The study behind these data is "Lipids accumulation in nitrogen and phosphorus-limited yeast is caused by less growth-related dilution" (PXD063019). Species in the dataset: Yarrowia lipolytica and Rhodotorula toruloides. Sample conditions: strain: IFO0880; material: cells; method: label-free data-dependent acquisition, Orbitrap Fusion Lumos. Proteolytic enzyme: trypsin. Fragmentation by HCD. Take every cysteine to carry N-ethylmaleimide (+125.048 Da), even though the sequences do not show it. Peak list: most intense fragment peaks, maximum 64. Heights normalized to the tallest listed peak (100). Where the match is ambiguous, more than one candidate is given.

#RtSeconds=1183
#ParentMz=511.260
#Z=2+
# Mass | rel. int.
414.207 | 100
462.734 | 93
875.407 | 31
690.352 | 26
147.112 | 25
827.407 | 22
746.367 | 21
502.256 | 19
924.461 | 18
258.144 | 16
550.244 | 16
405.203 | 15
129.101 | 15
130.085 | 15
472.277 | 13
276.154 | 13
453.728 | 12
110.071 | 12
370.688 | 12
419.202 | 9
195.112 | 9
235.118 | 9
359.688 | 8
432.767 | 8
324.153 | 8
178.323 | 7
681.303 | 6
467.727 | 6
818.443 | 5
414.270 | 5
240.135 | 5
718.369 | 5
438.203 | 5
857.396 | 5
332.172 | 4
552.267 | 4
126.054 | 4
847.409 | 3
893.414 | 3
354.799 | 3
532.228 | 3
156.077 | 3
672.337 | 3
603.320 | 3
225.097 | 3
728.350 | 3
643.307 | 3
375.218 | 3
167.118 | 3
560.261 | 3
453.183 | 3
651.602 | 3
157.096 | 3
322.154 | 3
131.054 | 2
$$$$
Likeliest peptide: PPHSMPVEK
Probability: 0.99
Close rivals: none
Modified residues: none
Elemental formula: C45H72N12O13S
Calculated mass: 1020.5063 Da
Intensity explained: 85%
Cleavages seen: 8 of 8
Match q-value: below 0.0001
Explained peaks: 110.071 imm. H, 129.101 y1-H2O, 130.085 y1-NH3, 147.112 y1, 167.118 a2, 195.112 b2, 225.097 internal HS, 235.118 internal PH, 258.144 y2-H2O, 276.154 y2, 324.153 b6 2+, 332.172 b3, 375.218 y3, 405.203 y7-H2O 2+, 414.207 y7 2+, 419.202 b4, 438.203 b8 2+, 453.728 y8-H2O 2+, 462.734 y8 2+, 472.277 y4, 502.256 p-H2O 2+, 532.228 b5-H2O, 550.244 b5, 603.320 y5, 672.337 y6-H2O, 690.352 y6, 718.369 a7, 728.350 b7-H2O, 746.367 b7, 827.407 y7, 847.409 a8, 857.396 b8-H2O, 875.407 b8, 924.461 y8